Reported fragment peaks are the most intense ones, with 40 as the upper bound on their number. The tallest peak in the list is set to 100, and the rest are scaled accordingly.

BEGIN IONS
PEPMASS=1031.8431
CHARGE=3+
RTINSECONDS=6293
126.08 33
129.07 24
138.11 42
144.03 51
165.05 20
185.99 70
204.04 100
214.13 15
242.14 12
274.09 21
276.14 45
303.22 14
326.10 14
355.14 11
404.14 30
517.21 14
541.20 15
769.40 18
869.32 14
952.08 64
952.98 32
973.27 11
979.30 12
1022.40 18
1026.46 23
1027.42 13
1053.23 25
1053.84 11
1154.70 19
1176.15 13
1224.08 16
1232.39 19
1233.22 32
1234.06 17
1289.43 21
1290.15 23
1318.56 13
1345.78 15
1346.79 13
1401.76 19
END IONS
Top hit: FQQLLDDESDPLDFLYQSAVEVTHRK (0.90)
Chemical formula: C138H209N35O46
Theoretical neutral mass: 3092.5091 Da
Mass error: -0.5 ppm
Bonds covered: 12 of 25
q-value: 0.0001
Residues the ladder does not order: F1-Q2, D6-E8, S9-D10, P11-L12, D13-Y16, S18-V20, E21-V22, T23-H24, R25-K26
Peaks accounted for:
129.07 y1-H2O
276.14 b2
303.22 y2
404.14 b3
517.21 b4
541.20 y4
769.40 y6
952.08 y16^2
1026.46 y9
1027.42 y9 iso1
1053.23 y18^2
1154.70 y10
1232.39 y21^2
1289.43 y22^2
1318.56 b23-H2O^2
1345.78 y23^2
1401.76 b12

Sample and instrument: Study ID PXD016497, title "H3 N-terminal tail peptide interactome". The sample is from Xenopus laevis. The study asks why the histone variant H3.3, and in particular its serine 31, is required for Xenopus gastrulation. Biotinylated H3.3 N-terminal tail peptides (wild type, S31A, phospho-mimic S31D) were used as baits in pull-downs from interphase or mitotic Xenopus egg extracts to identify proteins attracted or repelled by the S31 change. Experimental condition: material: egg extract; extract: biotinylated H3.3 N-terminal tail peptide pull-down, streptavidin beads. Digestion of the proteins employed trypsin. Tandem mass spectra were obtained on Orbitrap Fusion by means of HCD fragmentation. Fragment m/z values are accurate only to about 0.5.